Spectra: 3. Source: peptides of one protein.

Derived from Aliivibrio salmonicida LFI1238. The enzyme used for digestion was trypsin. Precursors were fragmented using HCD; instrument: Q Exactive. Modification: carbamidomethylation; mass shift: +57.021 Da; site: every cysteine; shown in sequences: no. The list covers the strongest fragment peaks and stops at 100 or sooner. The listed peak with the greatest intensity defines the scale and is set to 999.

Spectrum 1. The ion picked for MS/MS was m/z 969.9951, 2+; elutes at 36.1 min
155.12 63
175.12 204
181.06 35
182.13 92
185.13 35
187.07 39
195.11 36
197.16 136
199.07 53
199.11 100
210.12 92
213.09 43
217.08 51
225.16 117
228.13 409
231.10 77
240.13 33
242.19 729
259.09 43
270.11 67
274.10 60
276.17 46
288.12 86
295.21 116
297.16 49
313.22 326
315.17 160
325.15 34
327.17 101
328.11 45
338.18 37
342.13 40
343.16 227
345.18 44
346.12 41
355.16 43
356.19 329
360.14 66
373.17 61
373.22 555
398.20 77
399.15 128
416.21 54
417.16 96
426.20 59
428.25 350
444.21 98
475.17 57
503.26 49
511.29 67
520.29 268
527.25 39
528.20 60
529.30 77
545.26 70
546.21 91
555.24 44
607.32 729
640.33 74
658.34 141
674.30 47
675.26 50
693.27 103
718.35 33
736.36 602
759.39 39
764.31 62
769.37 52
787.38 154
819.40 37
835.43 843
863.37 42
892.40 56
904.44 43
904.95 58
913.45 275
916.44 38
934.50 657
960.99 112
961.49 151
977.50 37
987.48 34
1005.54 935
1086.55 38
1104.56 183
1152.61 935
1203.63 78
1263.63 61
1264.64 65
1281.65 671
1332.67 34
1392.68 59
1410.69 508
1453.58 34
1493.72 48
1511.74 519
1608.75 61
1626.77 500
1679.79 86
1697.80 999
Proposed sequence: LKADTEEFAVVESFPTR (confidence 0.99)
Ion assignments:
ion	m/z
y1	175.12
int. AD	187.07
int. DT-H2O	199.07
int. PT	199.11
int. TE-H2O	213.09
int. DT	217.08
b2-NH3	225.16
int. TE	231.10
b2	242.19
int. EE	259.09
int. ADT-H2O	270.11
y2	276.17
int. ADT	288.12
b3-H2O	295.21
b3	313.22
int. KAD	315.17
int. DTE-H2O	328.11
int. TEE-H2O	342.13
int. DTE	346.12
y3-NH3	356.19
int. TEE	360.14
y3	373.22
int. KADT	416.21
int. ADTE	417.16
b4	428.25
int. DTEE	475.17
y4-NH3	503.26
b5-H2O	511.29
y4	520.29
b5	529.30
y5	607.32
b6-H2O	640.33
b6	658.34
y6-H2O	718.35
y6	736.36
a7	759.39
b7-H2O	769.37
b7	787.38
y7	835.43
y16-H2O++	904.44
y16-H2O++ isotope	904.95
y16++	913.45
b8-H2O	916.44
y8	934.50
precursor-H2O++	960.99
precursor-H2O++ isotope	961.49
b9-H2O	987.48
y9	1005.54
b10-H2O	1086.55
b10	1104.56
y10	1152.61
b11	1203.63
y11-H2O	1263.63
y11-H2O isotope	1264.64
y11	1281.65
b12	1332.67
y12-H2O	1392.68
y12	1410.69
y13-H2O	1493.72
y13	1511.74
y14-H2O	1608.75
y14	1626.77
y15-H2O	1679.79
y15	1697.80

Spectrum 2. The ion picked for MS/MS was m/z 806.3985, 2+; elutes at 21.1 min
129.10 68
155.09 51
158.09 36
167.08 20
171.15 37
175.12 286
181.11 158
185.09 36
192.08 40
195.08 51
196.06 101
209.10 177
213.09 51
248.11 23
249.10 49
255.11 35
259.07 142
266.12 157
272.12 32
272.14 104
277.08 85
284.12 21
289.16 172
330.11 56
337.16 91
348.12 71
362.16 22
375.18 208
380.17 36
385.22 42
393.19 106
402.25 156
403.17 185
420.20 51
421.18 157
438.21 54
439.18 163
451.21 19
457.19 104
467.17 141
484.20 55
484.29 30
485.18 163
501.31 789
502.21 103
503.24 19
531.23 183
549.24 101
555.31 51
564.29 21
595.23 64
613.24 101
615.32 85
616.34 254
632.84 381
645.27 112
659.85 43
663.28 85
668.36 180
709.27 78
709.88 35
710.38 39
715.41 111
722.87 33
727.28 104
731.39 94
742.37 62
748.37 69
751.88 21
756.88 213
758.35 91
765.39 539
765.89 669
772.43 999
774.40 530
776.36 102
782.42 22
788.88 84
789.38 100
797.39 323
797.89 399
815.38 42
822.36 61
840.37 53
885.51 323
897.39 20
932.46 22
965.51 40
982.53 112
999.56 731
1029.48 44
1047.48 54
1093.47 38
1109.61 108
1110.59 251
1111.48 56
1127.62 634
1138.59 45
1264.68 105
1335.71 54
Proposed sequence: EM[Oxidation]AHQNIGVDVLNR (confidence 0.99)
Ion assignments:
ion	m/z
y1-NH3	158.09
y1	175.12
int. AH-CO	181.11
int. AH	209.10
b2-CH4SO	213.09
b2-H2O	259.07
int. HQ	266.12
int. GVD	272.12
y2-NH3	272.14
b2	277.08
b3-CH4SO	284.12
y2	289.16
b3-H2O	330.11
int. AHQ	337.16
b3	348.12
int. HQN	380.17
y3-NH3	385.22
y3	402.25
b4-CH4SO	421.18
int. AHQN	451.21
a4	457.19
b4-H2O	467.17
int. M[Oxidation]AHQ	484.20
y4-NH3	484.29
b4	485.18
y4	501.31
b5-CH4SO	549.24
y10-H2O++	555.31
b5-H2O	595.23
b5	613.24
y5	616.34
y11++	632.84
y12-NH3++	659.85
b6-CH4SO	663.28
y12++	668.36
b6-H2O	709.27
y6	715.41
b6	727.28
y7	772.43
precursor-CH4SO++	774.40
b7-CH4SO	776.36
precursor-H2O++	797.39
precursor-NH3++	797.89
b7-H2O	822.36
b7	840.37
y8	885.51
b8	897.39
b9-CH4SO	932.46
y9-NH3	982.53
y9	999.56
b10-CH4SO	1047.48
b10-H2O	1093.47
y10-H2O	1109.61
y10-NH3	1110.59
b10	1111.48
y10	1127.62
y11	1264.68
y12	1335.71

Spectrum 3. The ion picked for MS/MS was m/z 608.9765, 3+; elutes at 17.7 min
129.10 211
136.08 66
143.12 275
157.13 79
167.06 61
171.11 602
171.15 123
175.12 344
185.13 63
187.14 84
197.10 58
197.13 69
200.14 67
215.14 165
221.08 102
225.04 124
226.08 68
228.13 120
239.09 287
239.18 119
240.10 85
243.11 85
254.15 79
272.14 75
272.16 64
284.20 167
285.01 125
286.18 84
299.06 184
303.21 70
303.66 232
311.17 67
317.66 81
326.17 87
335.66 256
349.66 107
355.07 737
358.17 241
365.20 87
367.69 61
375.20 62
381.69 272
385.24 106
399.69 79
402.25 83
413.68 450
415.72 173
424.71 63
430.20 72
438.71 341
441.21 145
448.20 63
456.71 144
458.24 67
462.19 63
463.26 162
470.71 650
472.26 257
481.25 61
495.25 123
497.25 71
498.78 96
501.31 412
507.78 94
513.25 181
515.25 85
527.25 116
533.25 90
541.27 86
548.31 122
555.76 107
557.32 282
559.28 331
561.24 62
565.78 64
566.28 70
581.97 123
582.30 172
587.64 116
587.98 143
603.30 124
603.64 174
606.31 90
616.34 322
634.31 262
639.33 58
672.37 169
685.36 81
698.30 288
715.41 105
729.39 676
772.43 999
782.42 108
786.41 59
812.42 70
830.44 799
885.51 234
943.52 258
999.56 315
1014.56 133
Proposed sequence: GREM[Oxidation]AHQNIGVDVLNR (confidence 0.99)
Ion assignments:
ion	m/z
y1	175.12
b2-NH3	197.10
y2-NH3	272.14
b6++	349.66
y3	402.25
b7++	413.68
b8-NH3++	462.19
b8++	470.71
b5-CH4SO	497.25
y4	501.31
b9++	527.25
a5	533.25
b10++	555.76
b5	561.24
precursor-CH4SO+++	587.64
precursor-CH4SO+++ isotope	587.98
precursor-NH3+++	603.30
precursor-NH3+++ isotope	603.64
y5	616.34
b6-CH4SO	634.31
b6	698.30
y6	715.41
y7	772.43
y8	885.51
y9	999.56

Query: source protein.
Translation initiation factor IF-3 (infC, B6EN33).

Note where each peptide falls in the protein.
GREMAHQNIGVDVLNR (136-151), EMAHQNIGVDVLNR (138-151), LKADTEEFAVVESFPTR (152-168).

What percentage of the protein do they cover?
Sequence coverage: 33/183 residues, 18%.